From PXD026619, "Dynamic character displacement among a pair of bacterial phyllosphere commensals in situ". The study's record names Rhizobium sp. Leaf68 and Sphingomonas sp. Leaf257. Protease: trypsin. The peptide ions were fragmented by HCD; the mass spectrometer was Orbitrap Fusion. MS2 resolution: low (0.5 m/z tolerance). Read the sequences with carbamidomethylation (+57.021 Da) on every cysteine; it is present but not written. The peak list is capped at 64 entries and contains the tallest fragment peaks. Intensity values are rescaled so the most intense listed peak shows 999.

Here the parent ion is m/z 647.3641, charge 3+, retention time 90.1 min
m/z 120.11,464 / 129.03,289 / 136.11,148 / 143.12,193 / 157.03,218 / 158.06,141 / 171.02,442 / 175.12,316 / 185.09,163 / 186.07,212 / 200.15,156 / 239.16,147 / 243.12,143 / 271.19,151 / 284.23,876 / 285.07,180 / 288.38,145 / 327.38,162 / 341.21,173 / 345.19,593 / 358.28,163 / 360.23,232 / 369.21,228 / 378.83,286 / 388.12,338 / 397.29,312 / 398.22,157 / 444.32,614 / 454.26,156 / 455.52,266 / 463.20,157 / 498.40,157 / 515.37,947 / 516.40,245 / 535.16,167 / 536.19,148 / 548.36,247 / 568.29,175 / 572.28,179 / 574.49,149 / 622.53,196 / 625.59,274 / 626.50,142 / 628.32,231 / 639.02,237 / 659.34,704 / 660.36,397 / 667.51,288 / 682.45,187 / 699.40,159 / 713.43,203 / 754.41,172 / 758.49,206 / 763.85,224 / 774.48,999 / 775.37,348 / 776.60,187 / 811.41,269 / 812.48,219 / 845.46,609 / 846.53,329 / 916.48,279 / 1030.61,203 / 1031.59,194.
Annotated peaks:
175.12	y1 +R
345.19	y3 +GL
444.32	y4 +V
515.37	y5 +A
774.48	y7 +QM
845.46	y8 +A
916.48	y9 +A
1030.61	y10 +N
171.02	b2 +VA
284.23	b3 +I
397.29	b4 +L
454.26	b5 +G
568.29	b7 +GG
667.51	b8 +V
754.41	b9 +S
811.41	b10 +G
548.36	b13++ +VNA
713.43	b16++ +AQM
271.19	y2-NH3
639.02	b15-H2O++
143.12	a2
628.32	y6-H2O or y13-H2O++
516.40	y5 M+1
775.37	y7 M+1
846.53	y8 M+1
Possible identities:
* VAILGGGVSGVNAAQMAVGLR	near certain
PTMs: none
Calculated monoisotopic mass: 1939.0673 Da
Precursor error: +1.6 ppm
Intensity explained: 53%
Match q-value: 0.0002
Neutral mass: 1939.070 Da
Order not fixed by the main ion series: V1-A2, Q15-M16, G19-L20